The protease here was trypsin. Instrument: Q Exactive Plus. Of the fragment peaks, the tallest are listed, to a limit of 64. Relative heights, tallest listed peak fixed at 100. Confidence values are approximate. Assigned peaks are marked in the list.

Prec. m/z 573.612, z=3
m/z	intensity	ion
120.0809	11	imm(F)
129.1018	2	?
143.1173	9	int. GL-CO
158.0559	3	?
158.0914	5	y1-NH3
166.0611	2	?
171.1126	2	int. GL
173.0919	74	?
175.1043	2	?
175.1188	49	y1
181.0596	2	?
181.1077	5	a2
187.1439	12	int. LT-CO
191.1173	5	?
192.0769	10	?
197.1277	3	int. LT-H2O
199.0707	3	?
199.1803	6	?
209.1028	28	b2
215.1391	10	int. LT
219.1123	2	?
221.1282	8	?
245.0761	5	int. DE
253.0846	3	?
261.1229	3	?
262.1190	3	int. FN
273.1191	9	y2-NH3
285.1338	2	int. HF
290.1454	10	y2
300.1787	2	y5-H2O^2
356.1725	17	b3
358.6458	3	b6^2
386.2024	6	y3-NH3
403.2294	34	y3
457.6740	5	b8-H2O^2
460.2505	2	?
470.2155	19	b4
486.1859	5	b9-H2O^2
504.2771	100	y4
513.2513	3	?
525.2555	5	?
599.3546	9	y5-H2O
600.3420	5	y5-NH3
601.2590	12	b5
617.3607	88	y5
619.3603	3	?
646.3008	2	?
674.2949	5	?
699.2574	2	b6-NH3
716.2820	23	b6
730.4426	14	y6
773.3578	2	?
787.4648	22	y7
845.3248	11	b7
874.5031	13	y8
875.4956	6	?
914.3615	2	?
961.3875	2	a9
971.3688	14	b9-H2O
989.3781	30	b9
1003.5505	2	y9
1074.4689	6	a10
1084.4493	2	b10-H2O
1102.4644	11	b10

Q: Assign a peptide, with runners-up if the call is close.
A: AHFNMDESGLLTLDR (near certain, 99%)

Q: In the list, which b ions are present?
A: b2, b3, b4, b5, b6, b7, b9 and b10.

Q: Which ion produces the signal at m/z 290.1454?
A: The peak at m/z 290.1454 is the ion y2, which here means the last 2 residues (DR), charge 1+.

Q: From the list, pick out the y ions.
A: y1, y2, y3, y4, y5, y6, y7, y8 and y9.